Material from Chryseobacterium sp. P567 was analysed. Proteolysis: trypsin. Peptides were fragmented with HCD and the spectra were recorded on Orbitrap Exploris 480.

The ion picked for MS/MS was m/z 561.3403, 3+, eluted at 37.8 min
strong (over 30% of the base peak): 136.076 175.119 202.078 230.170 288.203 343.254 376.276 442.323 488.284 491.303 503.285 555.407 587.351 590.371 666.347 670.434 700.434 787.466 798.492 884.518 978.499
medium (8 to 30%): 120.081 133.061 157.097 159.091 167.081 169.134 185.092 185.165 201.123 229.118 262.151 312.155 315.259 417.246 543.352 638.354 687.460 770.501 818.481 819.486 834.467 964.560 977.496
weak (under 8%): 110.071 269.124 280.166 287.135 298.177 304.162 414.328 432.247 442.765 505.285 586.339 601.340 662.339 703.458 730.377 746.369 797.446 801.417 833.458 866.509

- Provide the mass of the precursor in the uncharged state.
  1680.999 Da; that is (m/z − 1.00728) times 3.

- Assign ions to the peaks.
  * 175.119 = y1+
* 304.162 = y2+
* 417.246 = y3+
* 488.284 = y4+
* 587.351 = y5+
* 700.434 = y6+
* 787.466 = y7+
* 884.518 = y8+
* 442.765 = y8++
* 343.254 = b1+
* 442.323 = b2+
* 555.407 = b3+
* 670.434 = b4+
* 798.492 = b5+
* 287.135 = y2-NH3+
* 866.509 = y8-H2O+
* 964.560 = b7-H2O+
* 315.259 = a1+
* 414.328 = a2+
* 770.501 = a5+
* 157.097 = internal PS-CO
* 167.081 = internal PS-H2O
* 185.092 = internal PS
* 201.123 = internal SI
* 229.118 = internal ID
* 280.166 = internal PSI-H2O
* 298.177 = internal PSI
* 230.170 = whole tag

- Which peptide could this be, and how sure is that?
  (tmt)-IVIDQPSIVAIER (0.99)
Probably mixed in: (tmt)-IC(cam)YPVDLVDK(tmt) [z=3] - y1+ 376.276, y2+ 491.303, b2+ 503.285, y3+ 590.371, b3+ 666.347, y4+ 703.458, y5+ 818.481, b6+ 977.496